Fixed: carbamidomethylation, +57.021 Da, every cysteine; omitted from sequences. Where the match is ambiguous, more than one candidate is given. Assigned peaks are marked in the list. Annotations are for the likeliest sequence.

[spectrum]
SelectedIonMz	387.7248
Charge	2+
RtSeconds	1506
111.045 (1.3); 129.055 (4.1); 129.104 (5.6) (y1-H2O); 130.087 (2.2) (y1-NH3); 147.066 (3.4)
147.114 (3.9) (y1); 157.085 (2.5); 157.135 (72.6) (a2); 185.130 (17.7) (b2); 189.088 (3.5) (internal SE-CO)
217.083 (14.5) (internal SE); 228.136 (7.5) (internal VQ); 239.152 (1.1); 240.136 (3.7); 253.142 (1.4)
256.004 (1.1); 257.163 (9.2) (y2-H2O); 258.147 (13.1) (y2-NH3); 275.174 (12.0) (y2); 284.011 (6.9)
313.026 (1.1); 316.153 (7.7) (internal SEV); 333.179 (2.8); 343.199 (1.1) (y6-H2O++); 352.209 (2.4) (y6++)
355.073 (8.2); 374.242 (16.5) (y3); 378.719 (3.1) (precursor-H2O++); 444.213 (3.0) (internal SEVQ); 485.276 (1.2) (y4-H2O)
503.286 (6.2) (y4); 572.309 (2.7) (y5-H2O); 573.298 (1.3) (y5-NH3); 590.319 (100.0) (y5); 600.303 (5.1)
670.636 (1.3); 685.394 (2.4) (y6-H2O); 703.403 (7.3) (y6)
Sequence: ALSEVQK
Assignment confidence: confident
Mods: none
Theoretical neutral mass: 773.4283 Da
Share of listed intensity explained: 88%
Measured neutral mass: 773.435 Da
Order taken from the database: none

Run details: Organism of origin: Homo sapiens. Proteolytic enzyme: trypsin. Fragmentation used: HCD.